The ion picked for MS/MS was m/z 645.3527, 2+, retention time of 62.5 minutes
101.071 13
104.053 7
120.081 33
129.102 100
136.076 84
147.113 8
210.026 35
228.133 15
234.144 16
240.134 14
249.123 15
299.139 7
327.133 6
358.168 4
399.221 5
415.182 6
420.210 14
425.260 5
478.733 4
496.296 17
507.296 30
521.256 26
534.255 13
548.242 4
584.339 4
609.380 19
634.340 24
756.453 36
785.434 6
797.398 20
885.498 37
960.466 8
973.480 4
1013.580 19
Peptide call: FEKEFLAHLR [0.99]
Elemental formula: C61H92N16O15 | Precursor error: -1.5 ppm | Bond coverage: 6 of 9 | Species: Caenorhabditis elegans | Residues whose order the peaks leave open: F1-E2, H8-R10
Peak labels: 120.081 is imm(F); 249.123 is a2+; 425.260 is y3+; 496.296 is y4+; 507.296 is y8++; 534.255 is b4+; 609.380 is y5+; 756.453 is y6+; 885.498 is y7+; 1013.580 is y8+
Likely also present: MKENQTQIYYITGESK/3 at m/z 644.98, with 147.113 is y1+; 234.144 is y2+; 420.210 is y4+; 521.256 is y5+; 634.340 is y6+; 797.398 is y7+; 960.466 is y8+; 973.480 is b8+

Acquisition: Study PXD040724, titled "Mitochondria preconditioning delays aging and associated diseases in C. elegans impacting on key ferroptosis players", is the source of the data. The sample was sourced from Caenorhabditis elegans. Digest: trypsin. Run on Q Exactive.